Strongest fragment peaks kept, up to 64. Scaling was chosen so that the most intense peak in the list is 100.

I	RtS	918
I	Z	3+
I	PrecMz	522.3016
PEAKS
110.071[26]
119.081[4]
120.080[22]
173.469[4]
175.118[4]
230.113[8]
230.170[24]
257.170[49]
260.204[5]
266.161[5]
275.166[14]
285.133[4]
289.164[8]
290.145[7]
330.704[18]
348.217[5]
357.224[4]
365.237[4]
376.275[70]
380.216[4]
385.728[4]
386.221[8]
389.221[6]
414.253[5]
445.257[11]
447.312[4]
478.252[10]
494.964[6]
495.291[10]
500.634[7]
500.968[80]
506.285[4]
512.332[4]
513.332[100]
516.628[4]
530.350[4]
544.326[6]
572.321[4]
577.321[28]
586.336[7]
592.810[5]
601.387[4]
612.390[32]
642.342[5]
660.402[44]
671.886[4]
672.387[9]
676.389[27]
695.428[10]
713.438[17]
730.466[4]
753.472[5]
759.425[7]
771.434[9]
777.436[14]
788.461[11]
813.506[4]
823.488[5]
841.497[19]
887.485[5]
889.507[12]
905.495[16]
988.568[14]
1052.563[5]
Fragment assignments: {"513.332": "y2", "500.968": "precursor-64^3+", "376.275": "y1", "257.170": "y2^2+", "660.402": "y3", "612.390": "b4-64", "577.321": "b3", "676.389": "b4", "110.071": "immonium H", "230.170": "whole tag", "120.080": "immonium F", "841.497": "b6-64", "330.704": "y3^2+", "713.438": "b5-64", "905.495": "b6", "988.568": "y6", "777.436": "b5", "889.507": "y5", "445.257": "y5^2+", "788.461": "y4", "478.252": "b2", "771.434": "y4-17", "230.113": "int TQ", "386.221": "y4-17^2+", "759.425": "b5-18", "586.336": "y8-17^2+", "544.326": "y7^2+", "1052.563": "b7", "414.253": "b2-64", "887.485": "b6-18", "516.628": "precursor-17^3+", "285.133": "int FH"}
Sequence: (tmt)-M(ox)TVVTQFHK(tmt), very high
Mods: a TMT 6/10/11-plex tag on the N-terminus, oxidation on M1 and a TMT 6/10/11-plex tag on K9; Monoisotopic mass: 1563.8849 Da; Intensity explained: 80%; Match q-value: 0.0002; Protein's organism: Chaetomium thermophilum; Precursor neutral mass: 1563.883 Da

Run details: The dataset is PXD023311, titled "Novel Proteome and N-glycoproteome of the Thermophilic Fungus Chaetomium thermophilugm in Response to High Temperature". Organism(s): Thermochaetoides thermophila. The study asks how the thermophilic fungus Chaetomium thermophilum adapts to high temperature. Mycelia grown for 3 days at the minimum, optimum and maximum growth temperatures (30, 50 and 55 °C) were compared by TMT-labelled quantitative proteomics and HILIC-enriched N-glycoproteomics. Protease for the digest: trypsin. Peptides were fragmented with HCD and the spectra were recorded on Q Exactive Plus.